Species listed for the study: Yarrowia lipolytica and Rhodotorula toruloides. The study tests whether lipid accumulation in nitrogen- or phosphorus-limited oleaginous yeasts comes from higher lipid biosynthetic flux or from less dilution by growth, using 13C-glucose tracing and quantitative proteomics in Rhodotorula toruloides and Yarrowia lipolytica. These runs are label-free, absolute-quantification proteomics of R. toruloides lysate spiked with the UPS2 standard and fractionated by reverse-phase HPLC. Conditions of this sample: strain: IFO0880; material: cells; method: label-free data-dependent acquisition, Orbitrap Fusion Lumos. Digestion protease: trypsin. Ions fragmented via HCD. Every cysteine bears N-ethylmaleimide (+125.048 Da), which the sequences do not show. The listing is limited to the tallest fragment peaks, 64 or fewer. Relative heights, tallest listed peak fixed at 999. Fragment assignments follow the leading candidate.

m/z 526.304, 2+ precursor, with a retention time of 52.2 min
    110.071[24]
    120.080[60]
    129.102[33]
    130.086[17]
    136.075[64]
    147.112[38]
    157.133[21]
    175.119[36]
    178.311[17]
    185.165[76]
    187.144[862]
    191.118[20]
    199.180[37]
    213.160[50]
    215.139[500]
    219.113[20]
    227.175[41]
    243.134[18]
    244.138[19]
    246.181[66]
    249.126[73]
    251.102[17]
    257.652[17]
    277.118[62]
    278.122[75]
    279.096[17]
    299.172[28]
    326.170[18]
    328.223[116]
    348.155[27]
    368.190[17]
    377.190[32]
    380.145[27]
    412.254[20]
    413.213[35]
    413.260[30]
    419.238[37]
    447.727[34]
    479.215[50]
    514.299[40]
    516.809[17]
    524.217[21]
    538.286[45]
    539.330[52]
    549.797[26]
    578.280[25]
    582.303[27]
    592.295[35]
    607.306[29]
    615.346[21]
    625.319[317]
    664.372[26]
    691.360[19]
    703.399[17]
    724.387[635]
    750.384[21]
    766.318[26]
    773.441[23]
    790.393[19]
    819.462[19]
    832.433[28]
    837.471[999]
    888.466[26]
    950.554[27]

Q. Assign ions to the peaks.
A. y1 +K at 147.112, y2 +V at 246.181, y4 +YE at 538.286, y5 +S at 625.319, y6 +V at 724.387, y7 +I at 837.471, y7++ at 419.238, y8 +L at 950.554, b2 +TL at 215.139, b3 +I at 328.223, y1-H2O at 129.102, y1-NH3 at 130.086, y5-H2O at 607.306, y7-H2O at 819.462, a2 at 187.144, int. IV-CO at 185.165, int. LI-CO at 199.180, int. IV at 213.160, int. LI at 227.175, int. SY at 251.102, int. SYE at 380.145, int. VSYE at 479.215, imm. Y at 136.075

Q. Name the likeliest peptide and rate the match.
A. TLIVSYEVK
Assignment confidence: confident

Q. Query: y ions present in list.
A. y1, y2, y4, y5, y6, y7 and y8.